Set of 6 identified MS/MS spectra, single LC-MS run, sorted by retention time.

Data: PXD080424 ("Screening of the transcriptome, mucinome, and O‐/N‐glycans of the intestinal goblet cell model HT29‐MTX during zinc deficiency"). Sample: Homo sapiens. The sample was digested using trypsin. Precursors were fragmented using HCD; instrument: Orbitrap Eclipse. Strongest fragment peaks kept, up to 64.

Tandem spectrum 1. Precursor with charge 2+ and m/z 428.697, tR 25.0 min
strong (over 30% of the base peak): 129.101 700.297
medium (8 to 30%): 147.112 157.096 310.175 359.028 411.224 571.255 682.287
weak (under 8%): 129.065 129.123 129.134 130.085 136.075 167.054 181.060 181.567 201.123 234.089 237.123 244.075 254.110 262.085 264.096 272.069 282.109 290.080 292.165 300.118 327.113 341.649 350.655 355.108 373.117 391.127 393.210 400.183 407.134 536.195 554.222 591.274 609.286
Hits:
* GVEC[Carbamidomethyl]TYK, firm, 99%
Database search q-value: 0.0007
From protein: Mucin-5AC (MUC5AC, P98088)
Observed mass: 855.379 Da
Fragment annotation: a2 129.101; y5 700.297; b2 157.096; y4 571.255; y5-H2O 682.287; y2 310.175; y1 147.112; y3 411.224; EC[Carbamidomethyl]T-H2O internal 373.117; EC[Carbamidomethyl]-H2O internal 272.069; EC[Carbamidomethyl]T internal 391.127; imm(Y) 136.075; EC[Carbamidomethyl] internal 290.080; y1-NH3 130.085; C[Carbamidomethyl]T-H2O internal 244.075; C[Carbamidomethyl]T internal 262.085; y2-H2O 292.165; y3-H2O 393.210; y6++ 400.183; y4-NH3 554.222; y5-H2O++ 341.649; y5++ 350.655; C[Carbamidomethyl]T-CO internal 234.089

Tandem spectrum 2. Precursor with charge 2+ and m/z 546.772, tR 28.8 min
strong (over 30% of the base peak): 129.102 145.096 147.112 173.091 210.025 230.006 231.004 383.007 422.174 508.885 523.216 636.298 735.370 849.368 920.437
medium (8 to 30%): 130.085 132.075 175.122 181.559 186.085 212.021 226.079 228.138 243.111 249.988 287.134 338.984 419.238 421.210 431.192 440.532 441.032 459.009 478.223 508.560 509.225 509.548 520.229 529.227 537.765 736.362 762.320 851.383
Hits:
* ATGQVLTC[Carbamidomethyl]DK, firm, 99%
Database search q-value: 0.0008
From protein: Tumor necrosis factor receptor superfamily member 21 (TNFRSF21, O75509)
Observed mass: 1091.529 Da
Fragment annotation: y5 636.298; y6 735.370; y8 920.437; y4 523.216; b2 173.091; y3 422.174; a2 145.096; y1 147.112; y1-H2O 129.102; precursor-H2O++ 537.765; TGQ internal 287.134; y1-NH3 130.085

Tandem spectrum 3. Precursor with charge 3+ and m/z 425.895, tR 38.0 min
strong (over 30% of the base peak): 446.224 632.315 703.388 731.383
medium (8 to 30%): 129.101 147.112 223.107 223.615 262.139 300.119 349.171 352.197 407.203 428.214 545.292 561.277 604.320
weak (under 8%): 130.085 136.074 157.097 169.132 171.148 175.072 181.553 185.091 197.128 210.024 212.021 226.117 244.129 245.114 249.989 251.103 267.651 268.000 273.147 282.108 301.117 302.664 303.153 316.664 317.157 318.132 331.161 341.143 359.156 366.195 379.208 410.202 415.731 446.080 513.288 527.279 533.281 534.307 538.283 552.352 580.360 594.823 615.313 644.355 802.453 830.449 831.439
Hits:
* SYRPGAVVPSDK, firm, 99%
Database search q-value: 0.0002
From protein: Mucin-5AC (MUC5AC, P98088)
Observed mass: 1274.663 Da
Fragment annotation: y4 446.224; b7 731.383; b6 632.315; a7 703.388; y3 349.171; a6 604.320; y2 262.139; y4++ 223.615; y5 545.292; y1 147.112; PSD internal 300.119; b3 407.203; y1-H2O 129.101; y4-H2O 428.214; a2 223.107; b5 561.277; a8 802.453; b7++ 366.195; y10++ 513.288; b8 830.449; y1-NH3 130.085; PGA internal 226.117; y3-H2O 331.161; PSD-H2O internal 282.108; PS internal 185.091; b6++ 316.664; y6 644.355; imm(Y) 136.074; PS-CO internal 157.097; y11++ 594.823; y5-H2O 527.279; y5++ 273.147; y2-H2O 244.129; a5 533.281; VP internal 197.128; b8++ 415.731; y2-NH3 245.114; VP-CO internal 169.132; b2 251.103; a3 379.208

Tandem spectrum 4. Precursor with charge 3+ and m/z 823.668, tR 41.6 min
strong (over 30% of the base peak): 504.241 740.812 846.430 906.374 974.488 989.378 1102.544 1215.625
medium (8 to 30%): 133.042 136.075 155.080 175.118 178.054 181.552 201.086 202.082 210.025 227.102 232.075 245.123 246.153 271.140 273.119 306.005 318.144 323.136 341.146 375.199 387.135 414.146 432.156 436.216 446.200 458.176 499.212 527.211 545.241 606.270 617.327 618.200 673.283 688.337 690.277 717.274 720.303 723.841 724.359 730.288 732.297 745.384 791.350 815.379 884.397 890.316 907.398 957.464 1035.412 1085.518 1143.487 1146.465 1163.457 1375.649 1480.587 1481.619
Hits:
* SGGAPEC[Carbamidomethyl]AC[Carbamidomethyl]VPGYQEDANGNC[Carbamidomethyl]QK, firm, 99%
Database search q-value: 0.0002
From protein: Mucin-13 (MUC13, Q9H3R2)
Observed mass: 2467.982 Da
Fragment annotation: y13++ 740.812; b10 989.378; y8 906.374; y9 1035.412; y7 791.350; y5 606.270; b3 202.082; y6 720.303; imm(Y) 136.075; imm(C(cam)) 133.042; y13-NH3++ 732.297; PEC[Carbamidomethyl] internal 387.135; y13 1480.587; y10 1163.457; b9 890.316; PGYQ internal 446.200; PEC[Carbamidomethyl]AC[Carbamidomethyl]V internal 717.274; b8 730.288; b4 273.119; y10-NH3 1146.465; b6 499.212; PGY internal 318.144; a4 245.123; PEC[Carbamidomethyl]AC[Carbamidomethyl] internal 618.200
Likely co-fragmented peptide: EAAC[Carbamidomethyl]LQQTQIEEAR (2+), giving y1 175.118; b2 201.086; y3 375.199; b4 432.156; y4 504.241; b5 545.241; y5 617.327; y6 745.384; y7 846.430; y8 974.488; y9 1102.544; y10 1215.625

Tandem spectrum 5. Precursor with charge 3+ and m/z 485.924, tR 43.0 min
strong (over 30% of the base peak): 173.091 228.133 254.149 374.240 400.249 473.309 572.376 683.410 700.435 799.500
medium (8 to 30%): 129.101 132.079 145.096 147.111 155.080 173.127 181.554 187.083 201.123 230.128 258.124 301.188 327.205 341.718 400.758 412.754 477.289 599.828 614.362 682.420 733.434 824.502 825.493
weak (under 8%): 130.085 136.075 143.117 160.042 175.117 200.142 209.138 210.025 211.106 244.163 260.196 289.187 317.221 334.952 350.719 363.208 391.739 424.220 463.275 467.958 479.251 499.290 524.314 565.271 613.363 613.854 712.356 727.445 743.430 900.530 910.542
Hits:
* AWGESTPLANKPGK, good, 90%
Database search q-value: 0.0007
From protein: Coagulation factor V (F5, P12259)
Observed mass: 1454.750 Da
Fragment annotation: y8 824.502; a2 230.128; y6 614.362; y1 147.111; y12++ 599.828; y1-H2O 129.101; y8++ 412.754; b2 258.124; y3 301.188; y7 727.445; y1-NH3 130.085; y9++ 463.275

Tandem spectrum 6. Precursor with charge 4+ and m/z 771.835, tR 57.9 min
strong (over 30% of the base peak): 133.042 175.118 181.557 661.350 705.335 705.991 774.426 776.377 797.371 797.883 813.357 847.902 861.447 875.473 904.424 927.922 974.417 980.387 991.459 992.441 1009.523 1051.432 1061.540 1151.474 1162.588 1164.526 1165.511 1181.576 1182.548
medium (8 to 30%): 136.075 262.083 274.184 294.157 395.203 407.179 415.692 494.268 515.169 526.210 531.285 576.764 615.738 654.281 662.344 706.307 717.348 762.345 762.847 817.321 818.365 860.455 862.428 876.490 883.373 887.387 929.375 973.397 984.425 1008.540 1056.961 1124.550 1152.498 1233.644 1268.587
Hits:
* VGHTVGM[Oxidation]DC[Carbamidomethyl]QEC[Carbamidomethyl]TC[Carbamidomethyl]EAATWTLTC[Carbamidomethyl]RPK, firm, 99%
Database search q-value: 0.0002
From protein: Mucin-5AC (MUC5AC, P98088)
Observed mass: 3083.311 Da
Fragment annotation: y15++ 927.922; y16++ 992.441; y5 661.350; y14++ 847.902; y7 875.473; y8 1061.540; y13++ 797.371; imm(C(cam)) 133.042; y9 1162.588; b8 813.357; y6 774.426; b9 973.397; y8++ 531.285; y10 1233.644; b11++ 615.738; b3 294.157; b8++ 407.179; b4 395.203; b5 494.268
Likely co-fragmented peptide: DLAGHC[Carbamidomethyl]YYALC[Carbamidomethyl]SQDC[Carbamidomethyl]QVVR (3+), giving y1 175.118; y2 274.184; y7 904.424; b8 980.387; y8 991.459; b9 1051.432